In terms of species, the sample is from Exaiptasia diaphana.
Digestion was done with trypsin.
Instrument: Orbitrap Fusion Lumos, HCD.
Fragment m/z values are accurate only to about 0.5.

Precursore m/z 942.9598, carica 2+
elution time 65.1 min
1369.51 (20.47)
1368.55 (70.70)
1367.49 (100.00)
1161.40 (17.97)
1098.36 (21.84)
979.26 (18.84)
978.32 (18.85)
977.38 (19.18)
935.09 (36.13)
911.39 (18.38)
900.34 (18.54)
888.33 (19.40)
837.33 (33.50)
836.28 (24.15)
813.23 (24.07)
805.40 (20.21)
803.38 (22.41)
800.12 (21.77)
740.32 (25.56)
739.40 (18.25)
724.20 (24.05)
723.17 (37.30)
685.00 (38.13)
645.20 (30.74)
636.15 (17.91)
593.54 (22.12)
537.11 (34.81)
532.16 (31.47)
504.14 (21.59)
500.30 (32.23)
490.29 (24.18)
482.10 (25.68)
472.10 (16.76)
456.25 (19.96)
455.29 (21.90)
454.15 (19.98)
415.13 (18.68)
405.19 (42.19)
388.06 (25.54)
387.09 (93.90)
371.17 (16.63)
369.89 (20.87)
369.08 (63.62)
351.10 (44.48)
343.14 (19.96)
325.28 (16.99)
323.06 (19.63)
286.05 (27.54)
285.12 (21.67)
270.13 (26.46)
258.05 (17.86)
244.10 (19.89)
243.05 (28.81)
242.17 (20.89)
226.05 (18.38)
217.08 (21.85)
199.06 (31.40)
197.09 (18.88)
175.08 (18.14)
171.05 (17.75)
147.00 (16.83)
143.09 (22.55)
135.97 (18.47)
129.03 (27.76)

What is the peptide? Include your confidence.
ESSTIPGDYVLSVSESSK - 99%

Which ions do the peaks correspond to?
129.03 → y1-H2O
135.97 → imm(Y)
147.00 → y1
217.08 → b2
286.05 → b3-H2O
387.09 → b4-H2O
388.06 → b4-H2O isotope
405.19 → b4
537.11 → y5
636.15 → y6
723.17 → y7
836.28 → y8
1098.36 → y10
1367.49 → y13
1368.55 → y13 isotope

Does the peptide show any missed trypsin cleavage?
It has none.

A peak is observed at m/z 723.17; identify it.
What appears at m/z 723.17 is y7, namely the last 7 residues (SVSESSK), charge 1+.

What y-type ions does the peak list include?
y1, y5, y6, y7, y8, y10 and y13.

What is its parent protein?
Crk-like protein (A0A913WTL7), residues 32 to 49.